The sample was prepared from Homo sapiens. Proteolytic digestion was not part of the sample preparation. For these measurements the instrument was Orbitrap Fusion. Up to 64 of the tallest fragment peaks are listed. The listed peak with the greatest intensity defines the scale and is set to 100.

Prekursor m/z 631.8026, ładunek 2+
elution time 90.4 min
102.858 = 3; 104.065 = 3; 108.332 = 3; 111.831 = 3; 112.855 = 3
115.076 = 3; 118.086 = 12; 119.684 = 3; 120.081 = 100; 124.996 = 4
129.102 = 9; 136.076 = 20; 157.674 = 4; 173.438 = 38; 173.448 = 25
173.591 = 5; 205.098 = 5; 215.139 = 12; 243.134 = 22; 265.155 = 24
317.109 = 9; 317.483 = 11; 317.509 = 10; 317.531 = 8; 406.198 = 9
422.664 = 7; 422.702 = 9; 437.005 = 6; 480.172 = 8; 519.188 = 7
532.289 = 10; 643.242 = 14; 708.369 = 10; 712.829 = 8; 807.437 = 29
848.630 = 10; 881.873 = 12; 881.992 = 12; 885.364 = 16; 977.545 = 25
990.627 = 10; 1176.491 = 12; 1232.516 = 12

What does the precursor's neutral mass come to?
1261.591 Da, from (m/z − 1.00728) × 2.

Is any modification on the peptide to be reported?
None to report.

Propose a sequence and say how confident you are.
LEYYSNDLFV (99%)

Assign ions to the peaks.
y1 = 118.086; immonium F = 120.081; immonium Y = 136.076; a2 = 215.139; b2 = 243.134; y2 = 265.155; SND internal = 317.109; b3 = 406.198; YSND internal = 480.172; b7 = 885.364

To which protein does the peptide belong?
Lactosylceramide alpha-2,3-sialyltransferase (ST3GAL5, Q9UNP4), residues 253 to 262.

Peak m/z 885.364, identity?
m/z 885.364, ion b7, the first 7 residues (LEYYSND), charge 1+.